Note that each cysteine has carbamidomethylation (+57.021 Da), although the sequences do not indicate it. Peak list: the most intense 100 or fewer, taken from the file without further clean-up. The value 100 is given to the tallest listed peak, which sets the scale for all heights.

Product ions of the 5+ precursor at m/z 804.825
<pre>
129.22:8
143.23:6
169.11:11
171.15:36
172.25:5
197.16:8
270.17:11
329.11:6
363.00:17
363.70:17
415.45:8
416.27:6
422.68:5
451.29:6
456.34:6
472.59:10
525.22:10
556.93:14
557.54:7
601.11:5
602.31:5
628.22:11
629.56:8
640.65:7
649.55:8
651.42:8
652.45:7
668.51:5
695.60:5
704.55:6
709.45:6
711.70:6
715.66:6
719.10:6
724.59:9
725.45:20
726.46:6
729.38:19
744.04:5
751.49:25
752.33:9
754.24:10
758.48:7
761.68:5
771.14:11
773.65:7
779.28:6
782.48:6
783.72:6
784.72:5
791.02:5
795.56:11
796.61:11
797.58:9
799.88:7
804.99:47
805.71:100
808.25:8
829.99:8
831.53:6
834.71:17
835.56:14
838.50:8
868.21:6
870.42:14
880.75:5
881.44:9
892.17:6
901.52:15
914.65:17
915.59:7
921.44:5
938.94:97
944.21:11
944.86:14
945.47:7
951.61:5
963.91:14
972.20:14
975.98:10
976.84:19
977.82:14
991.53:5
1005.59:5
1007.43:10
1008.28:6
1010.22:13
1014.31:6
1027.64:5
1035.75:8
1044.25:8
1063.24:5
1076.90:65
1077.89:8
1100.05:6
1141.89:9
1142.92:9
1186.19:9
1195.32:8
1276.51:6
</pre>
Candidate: AVVPVEAKPVTVTGADRTYDPDAPGGRPLHDLPPERQV
Chance of being right: 90%
Close rivals: none
Formula: C177H283N51O56; Monoisotopic mass: 4019.0865 Da; Intensity explained: 12%; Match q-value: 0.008; Taxon: Methylorubrum extorquens; Order not fixed by the main ion series: A1-V2, P4-E6, A7-D20, P21-D22, P24-D31, P34-V38
Peak annotations:
628.22: y5
725.45: y6
838.50: y7
834.71: y15++
1142.92: y32+++
171.15: b2
270.17: b3
1035.75: b20++
1141.89: b22++
143.23: a2
726.46: y6 isotope

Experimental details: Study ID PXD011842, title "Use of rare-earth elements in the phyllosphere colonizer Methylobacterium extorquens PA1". Sample: Methylorubrum extorquens PA1. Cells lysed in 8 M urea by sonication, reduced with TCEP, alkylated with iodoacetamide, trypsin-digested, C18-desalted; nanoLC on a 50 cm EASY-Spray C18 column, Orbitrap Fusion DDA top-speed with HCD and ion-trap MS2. Sample details: strain: PA1; material: bacterial cells; setting: in planta (Arabidopsis thaliana phyllosphere). The digesting enzyme was trypsin. Mass spectrometer Orbitrap Fusion, fragmentation HCD. Low-resolution MS/MS; allow 0.5 m/z on fragment masses.